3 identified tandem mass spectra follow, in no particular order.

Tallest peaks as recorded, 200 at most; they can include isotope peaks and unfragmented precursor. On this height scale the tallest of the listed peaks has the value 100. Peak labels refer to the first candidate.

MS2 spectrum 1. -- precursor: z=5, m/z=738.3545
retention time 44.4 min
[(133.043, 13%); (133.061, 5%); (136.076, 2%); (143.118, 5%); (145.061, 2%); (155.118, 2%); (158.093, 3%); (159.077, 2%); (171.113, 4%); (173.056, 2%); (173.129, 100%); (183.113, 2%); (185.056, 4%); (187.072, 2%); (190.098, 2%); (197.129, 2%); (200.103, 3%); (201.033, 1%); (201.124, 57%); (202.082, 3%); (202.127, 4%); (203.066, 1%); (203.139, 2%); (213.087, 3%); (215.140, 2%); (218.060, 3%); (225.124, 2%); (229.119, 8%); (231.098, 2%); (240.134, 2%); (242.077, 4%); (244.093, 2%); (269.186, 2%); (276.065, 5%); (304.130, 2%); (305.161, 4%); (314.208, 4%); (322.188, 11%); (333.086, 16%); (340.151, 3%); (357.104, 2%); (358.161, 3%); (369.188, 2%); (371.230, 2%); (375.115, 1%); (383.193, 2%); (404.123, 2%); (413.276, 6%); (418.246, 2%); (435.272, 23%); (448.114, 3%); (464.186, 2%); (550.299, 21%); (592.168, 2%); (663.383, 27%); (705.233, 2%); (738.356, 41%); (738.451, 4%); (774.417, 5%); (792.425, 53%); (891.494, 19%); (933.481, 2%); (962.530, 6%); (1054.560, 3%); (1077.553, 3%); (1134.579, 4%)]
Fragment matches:
mz,ion
133.043,imm. C(cam)
143.118,internal IG-28
145.061,internal GS
158.093,y1-17
159.077,internal DA-28
171.113,internal IG
173.056,internal DG
173.129,a2
183.113,b2-18
185.056,internal SD-18
187.072,internal DA
201.124,b2
202.082,internal NS
202.127,b2 M+1
203.066,internal SD
213.087,internal PD
218.060,internal C(cam)G
229.119,internal EV
244.093,internal GDA
276.065,internal DC(cam)
305.161,y2-17
314.208,b3
322.188,y2
333.086,internal DC(cam)G
340.151,internal ELD-18
358.161,internal ELD
371.230,b4
375.115,internal DGSD
383.193,internal IGPD
404.123,internal C(cam)GDA
418.246,y3-17
435.272,y3
448.114,internal DC(cam)GD
550.299,y4
663.383,y5
738.356,parent(5+)
774.417,y6-18
792.425,y6
891.494,y7
962.530,y8
1077.553,y9
1134.579,y10
Top hit: TVIGPDGHKEVTKEVVNSEDGSDC(cam)GDAVELDLFR, very likely, 90%
Modified residues: carbamidomethylation on C24
Bond coverage: 12 of 33

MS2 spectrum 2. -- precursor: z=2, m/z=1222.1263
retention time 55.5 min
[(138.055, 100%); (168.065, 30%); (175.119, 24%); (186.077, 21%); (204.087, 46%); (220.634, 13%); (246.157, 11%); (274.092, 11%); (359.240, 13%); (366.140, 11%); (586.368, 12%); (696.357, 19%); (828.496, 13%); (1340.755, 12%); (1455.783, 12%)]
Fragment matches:
mz,ion
175.119,y1
246.157,y2
359.240,y3
586.368,y5
696.357,b6
828.496,y7
1340.755,y11
1455.783,y12
Top hit: (pyro)-QIDLKDYEDQQKQLEQVIAR, very likely, 90%
Modified residues: cyclisation to pyroglutamate on the N-terminus
Bond coverage: 8 of 19

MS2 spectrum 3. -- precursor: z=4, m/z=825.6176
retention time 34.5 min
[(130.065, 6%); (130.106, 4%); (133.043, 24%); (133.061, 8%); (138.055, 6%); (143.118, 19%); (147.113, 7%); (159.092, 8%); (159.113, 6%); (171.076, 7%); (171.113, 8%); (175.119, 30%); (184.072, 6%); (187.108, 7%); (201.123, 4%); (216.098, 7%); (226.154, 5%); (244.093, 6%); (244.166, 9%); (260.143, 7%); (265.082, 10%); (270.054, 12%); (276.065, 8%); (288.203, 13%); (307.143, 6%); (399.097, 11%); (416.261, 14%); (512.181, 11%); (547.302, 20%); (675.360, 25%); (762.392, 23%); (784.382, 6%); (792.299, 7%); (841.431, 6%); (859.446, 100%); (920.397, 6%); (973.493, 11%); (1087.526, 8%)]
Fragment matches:
mz,ion
133.043,imm. C(cam)
159.113,internal SV-28
175.119,y1
187.108,internal SV
201.123,internal LS
216.098,internal TN
244.093,internal DQ
260.143,b2
276.065,internal DC(cam)
288.203,y2
416.261,y3
547.302,y4
675.360,y5
762.392,y6
792.299,b6
841.431,y7-18
859.446,y7
920.397,b7
973.493,y8
1087.526,y9
Top hit: MKDQC(cam)EKC(cam)QEILSVDC(cam)STNNPSQMQLR, very likely, 90%
Modified residues: carbamidomethylation on C5, carbamidomethylation on C8 and carbamidomethylation on C16
Bond coverage: 12 of 26

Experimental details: Sample source (organism): Equus caballus. Digested with trypsin. The instrument in this experiment was Q Exactive.